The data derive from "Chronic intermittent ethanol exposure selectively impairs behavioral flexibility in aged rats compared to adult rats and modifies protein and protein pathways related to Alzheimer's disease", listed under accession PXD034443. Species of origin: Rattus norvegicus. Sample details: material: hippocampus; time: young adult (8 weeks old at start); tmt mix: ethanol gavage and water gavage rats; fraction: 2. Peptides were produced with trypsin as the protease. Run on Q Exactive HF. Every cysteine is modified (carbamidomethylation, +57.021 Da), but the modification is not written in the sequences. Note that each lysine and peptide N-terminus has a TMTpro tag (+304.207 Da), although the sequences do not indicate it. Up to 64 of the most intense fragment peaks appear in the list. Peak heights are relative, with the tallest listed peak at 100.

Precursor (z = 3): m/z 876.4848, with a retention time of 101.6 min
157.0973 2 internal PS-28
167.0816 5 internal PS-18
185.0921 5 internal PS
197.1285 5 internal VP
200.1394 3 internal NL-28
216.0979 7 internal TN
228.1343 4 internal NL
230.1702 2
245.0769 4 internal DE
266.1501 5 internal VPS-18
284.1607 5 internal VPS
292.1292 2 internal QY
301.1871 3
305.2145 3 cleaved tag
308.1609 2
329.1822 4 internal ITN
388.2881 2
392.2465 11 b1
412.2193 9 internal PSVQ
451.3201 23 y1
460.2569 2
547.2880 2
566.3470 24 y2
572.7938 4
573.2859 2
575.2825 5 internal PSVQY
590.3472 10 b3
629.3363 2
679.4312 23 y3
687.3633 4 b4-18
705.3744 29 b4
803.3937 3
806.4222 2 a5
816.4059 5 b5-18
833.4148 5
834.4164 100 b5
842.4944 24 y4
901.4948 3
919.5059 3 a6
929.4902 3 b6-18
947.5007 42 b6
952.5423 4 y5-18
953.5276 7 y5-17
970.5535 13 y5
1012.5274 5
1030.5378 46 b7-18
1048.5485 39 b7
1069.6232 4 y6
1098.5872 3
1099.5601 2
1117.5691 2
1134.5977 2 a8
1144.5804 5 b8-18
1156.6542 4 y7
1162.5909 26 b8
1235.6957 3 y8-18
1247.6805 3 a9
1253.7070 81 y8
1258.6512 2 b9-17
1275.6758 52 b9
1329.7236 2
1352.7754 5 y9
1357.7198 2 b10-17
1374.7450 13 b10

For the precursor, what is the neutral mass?
2626.433 Da, calculated as (m/z − 1.00728) × 3.

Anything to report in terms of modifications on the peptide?
None.

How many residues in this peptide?
Residues: 18.

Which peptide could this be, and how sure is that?
- SPTDEITNLVPSVQYLDK (confidence 99%)

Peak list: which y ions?
y1, y2, y3, y4, y5, y6, y7, y8 and y9.

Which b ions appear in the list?
b1, b3, b4, b5, b6, b7, b8, b9 and b10.

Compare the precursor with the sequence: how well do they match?
Error in ppm: -1.0 (calculated m/z 876.4856).

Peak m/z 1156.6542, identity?
The signal at m/z 1156.6542 is annotated y7: the last 7 residues (SVQYLDK), charge 1+.